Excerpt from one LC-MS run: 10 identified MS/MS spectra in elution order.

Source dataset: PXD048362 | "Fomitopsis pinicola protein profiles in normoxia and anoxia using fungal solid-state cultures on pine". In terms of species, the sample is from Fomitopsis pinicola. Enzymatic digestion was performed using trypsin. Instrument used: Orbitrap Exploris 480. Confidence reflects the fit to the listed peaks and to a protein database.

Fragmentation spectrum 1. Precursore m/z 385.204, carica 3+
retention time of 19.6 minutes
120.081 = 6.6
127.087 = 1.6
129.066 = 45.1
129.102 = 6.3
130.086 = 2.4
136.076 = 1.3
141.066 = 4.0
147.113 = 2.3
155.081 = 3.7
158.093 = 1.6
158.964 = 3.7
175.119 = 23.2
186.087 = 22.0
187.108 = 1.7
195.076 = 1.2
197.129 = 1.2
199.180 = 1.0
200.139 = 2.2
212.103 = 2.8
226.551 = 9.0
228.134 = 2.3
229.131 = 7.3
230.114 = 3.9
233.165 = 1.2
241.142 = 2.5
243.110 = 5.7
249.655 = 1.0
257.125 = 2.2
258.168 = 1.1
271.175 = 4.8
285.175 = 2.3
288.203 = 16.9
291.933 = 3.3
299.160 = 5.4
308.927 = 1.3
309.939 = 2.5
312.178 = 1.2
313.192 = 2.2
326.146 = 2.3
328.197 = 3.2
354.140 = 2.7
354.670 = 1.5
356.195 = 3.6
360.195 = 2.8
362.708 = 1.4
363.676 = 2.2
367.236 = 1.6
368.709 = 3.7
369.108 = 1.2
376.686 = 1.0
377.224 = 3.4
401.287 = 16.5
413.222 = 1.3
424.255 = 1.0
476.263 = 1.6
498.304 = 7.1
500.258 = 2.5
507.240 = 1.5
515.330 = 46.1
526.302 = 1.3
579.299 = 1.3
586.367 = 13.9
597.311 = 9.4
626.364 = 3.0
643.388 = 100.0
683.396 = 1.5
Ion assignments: 175.119 [y1], 312.178 [y2], 413.222 [y3], 500.258 [y4], 597.311 [y5], 299.160 [y5²⁺], 230.114 [b2], 158.093 [y1-NH3], 579.299 [y5-H2O], 212.103 [b2-H2O]
Match: TQLDVPSTHR (probable)
Precursor neutral mass: 1152.590 Da

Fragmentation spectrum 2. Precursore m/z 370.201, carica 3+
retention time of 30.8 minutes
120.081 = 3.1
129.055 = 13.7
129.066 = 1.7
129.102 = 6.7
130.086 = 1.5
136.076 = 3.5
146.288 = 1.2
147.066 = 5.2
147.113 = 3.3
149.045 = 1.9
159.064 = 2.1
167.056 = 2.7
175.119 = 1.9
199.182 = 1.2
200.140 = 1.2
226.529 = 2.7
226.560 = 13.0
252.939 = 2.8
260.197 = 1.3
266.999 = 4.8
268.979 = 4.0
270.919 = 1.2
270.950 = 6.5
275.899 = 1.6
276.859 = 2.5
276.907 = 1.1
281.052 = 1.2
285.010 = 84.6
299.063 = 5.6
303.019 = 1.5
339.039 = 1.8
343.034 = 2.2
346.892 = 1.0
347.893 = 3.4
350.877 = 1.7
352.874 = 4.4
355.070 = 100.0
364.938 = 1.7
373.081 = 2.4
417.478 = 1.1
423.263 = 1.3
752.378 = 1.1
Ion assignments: 147.113 [y1], 260.197 [y2], 423.263 [y3], 200.140 [b2], 129.102 [y1-H2O], 130.086 [y1-NH3], 136.076 [immonium Y]
Match: AKELDEYLK (probable)
Precursor neutral mass: 1107.581 Da

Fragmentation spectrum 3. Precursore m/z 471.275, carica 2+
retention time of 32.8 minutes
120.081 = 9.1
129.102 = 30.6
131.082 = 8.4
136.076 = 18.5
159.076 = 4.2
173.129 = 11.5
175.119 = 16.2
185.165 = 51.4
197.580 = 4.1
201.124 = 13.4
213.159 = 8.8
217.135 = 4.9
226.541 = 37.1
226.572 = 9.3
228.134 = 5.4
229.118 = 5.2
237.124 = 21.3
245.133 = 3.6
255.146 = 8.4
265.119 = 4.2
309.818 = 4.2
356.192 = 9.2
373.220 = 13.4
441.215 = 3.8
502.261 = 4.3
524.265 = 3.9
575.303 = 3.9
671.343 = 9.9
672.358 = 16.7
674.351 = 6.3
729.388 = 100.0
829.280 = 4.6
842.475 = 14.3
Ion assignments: 175.119 [y1], 373.220 [y3], 502.261 [y4], 729.388 [y7], 842.475 [y8], 213.159 [b2], 356.192 [y3-NH3], 185.165 [a2], 228.134 [int(LGG)]
Match: VLGGLEPTR (confident)
Precursor neutral mass: 940.535 Da

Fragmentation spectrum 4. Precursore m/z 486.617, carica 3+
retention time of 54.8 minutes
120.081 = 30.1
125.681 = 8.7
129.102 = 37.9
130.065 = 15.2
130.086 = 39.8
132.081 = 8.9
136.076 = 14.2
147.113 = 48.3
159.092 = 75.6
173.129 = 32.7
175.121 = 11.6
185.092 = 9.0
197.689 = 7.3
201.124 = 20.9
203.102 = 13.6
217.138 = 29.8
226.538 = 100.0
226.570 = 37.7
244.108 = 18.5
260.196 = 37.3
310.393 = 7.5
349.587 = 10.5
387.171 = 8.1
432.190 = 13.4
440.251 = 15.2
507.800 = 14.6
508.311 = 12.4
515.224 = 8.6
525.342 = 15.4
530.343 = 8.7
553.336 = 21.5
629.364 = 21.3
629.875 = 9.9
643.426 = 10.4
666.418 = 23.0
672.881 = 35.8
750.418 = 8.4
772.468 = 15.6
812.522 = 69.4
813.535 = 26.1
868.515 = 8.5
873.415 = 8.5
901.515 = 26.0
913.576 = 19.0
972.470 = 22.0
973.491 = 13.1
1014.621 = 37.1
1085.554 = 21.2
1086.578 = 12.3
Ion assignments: 147.113 [y1], 260.196 [y2], 812.522 [y7], 913.576 [y8], 1014.621 [y9], 629.364 [y11²⁺], 672.881 [y12²⁺], 201.124 [b2], 1085.554 [b10], 129.102 [y1-H2O], 130.086 [y1-NH3], 173.129 [a2], 185.092 [int(TT-H2O)], 203.102 [int(TT)], 244.108 [int(GW)], 432.190 [int(SGWT)], 440.251 [int(PKDV)], 553.336 [int(PKDVI)], 666.418 [int(PKDVIL)], 159.092 [immonium W]
Match: ISGWTTPKDVILK (confident)
Precursor neutral mass: 1456.829 Da

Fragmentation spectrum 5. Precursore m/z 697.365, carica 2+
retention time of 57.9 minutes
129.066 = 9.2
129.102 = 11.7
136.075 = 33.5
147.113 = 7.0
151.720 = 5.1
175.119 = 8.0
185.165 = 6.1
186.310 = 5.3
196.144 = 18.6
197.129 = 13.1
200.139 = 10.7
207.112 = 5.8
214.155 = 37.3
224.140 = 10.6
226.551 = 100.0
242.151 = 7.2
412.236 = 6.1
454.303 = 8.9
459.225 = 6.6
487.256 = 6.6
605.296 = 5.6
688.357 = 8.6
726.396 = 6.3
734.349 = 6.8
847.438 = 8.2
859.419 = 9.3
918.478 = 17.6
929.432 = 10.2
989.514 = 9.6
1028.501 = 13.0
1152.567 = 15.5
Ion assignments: 147.113 [y1], 734.349 [y6], 847.438 [y7], 918.478 [y8], 989.514 [y9], 1152.567 [y10], 242.151 [b2], 129.102 [y1-H2O], 224.140 [b2-H2O], 459.225 [b4-NH3], 214.155 [a2], 688.357 [parent-H2O²⁺], 136.075 [immonium Y]
Match: QIYAAIEETVEK (confident)
Precursor neutral mass: 1392.715 Da

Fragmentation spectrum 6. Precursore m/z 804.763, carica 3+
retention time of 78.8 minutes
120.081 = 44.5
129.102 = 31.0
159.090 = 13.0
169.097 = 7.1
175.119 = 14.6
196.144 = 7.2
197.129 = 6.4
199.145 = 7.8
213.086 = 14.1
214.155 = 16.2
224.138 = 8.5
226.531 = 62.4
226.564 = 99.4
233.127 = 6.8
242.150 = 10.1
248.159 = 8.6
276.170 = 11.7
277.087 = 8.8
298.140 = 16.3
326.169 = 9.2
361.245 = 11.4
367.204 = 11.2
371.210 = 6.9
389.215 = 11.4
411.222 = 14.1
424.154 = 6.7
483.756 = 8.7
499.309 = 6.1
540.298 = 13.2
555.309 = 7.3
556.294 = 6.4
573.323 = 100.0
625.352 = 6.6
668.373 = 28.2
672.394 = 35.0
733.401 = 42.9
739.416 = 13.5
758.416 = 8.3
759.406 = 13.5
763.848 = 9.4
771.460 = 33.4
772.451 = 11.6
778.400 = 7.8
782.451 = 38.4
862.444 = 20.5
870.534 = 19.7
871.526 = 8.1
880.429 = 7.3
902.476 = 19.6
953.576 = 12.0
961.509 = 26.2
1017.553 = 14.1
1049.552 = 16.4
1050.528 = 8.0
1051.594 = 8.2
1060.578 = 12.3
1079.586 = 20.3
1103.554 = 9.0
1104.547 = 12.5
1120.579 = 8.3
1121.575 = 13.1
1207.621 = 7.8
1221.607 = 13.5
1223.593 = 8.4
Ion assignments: 175.119 [y1], 733.401 [y6], 367.204 [y6²⁺], 862.444 [y7], 961.509 [y8], 1060.578 [y9], 1121.575 [y19²⁺], 782.451 [b7], 1079.586 [b10], 540.298 [b10²⁺], 1051.594 [a10]
Match: IGRDNILPAELC[Carbamidomethyl]VVEPGQLYR (probable)
Precursor neutral mass: 2411.267 Da
Probably mixed in: TDWSAFYAPGPEIR, charge 2, m/z 805.39; its peaks: 668.373 [y6], 739.416 [y7], 902.476 [y8], 1120.579 [y10]

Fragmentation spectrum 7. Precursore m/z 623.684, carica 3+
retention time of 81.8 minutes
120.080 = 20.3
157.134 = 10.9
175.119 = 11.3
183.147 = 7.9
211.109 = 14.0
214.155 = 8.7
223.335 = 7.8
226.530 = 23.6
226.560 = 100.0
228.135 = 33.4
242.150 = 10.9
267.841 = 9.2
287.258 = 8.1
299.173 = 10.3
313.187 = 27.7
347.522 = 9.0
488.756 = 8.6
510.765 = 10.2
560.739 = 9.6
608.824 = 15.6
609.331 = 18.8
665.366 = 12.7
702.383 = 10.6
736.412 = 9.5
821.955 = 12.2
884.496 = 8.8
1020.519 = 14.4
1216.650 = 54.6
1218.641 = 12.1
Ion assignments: 175.119 [y1], 736.412 [y6], 1020.519 [y8], 510.765 [y8²⁺], 1216.650 [y10], 608.824 [y10²⁺], 665.366 [y11²⁺], 228.135 [b2], 299.173 [b3], 211.109 [b2-NH3], 214.155 [int(IQ-CO)], 242.150 [int(IQ)], 313.187 [int(QAI)], 120.080 [immonium F], 609.331 [y10²⁺ 13C]
Match: VQAIQLPVHFDYVALR (probable)
Precursor neutral mass: 1868.030 Da

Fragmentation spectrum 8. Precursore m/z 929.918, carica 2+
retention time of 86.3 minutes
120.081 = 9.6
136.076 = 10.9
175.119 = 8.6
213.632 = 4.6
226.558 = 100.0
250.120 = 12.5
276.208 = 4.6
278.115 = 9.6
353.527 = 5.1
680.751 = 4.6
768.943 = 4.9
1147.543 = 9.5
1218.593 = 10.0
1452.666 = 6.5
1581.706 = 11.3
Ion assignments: 175.119 [y1], 1147.543 [y9], 1218.593 [y10], 1452.666 [y12], 1581.706 [y13], 278.115 [b2], 250.120 [a2], 120.081 [immonium F], 136.076 [immonium Y]
Match: NYESFADC[Carbamidomethyl]NLEDLIR (probable)
Precursor neutral mass: 1857.821 Da

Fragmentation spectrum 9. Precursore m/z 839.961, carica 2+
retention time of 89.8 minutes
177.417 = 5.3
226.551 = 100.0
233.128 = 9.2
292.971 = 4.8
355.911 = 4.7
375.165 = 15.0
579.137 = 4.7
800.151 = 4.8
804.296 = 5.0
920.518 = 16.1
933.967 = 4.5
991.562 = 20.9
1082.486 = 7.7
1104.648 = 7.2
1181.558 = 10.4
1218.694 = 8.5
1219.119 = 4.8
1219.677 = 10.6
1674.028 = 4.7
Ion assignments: 920.518 [y7], 991.562 [y8], 1104.648 [y9], 1218.694 [y10], 375.165 [int(PYN)]
Match: VTPYNIAYLQELVR (probable)
Precursor neutral mass: 1677.907 Da

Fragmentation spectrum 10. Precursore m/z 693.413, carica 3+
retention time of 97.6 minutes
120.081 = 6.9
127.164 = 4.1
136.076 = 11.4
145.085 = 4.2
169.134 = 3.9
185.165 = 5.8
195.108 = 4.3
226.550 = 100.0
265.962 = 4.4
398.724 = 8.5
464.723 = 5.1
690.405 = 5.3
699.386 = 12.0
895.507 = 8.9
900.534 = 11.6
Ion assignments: 690.405 [y6], 900.534 [y8], 699.386 [b6], 398.724 [b7²⁺], 895.507 [b8], 136.076 [immonium Y]
Match: HYTLALPVLAVPITTIDLK (probable)
Precursor neutral mass: 2077.217 Da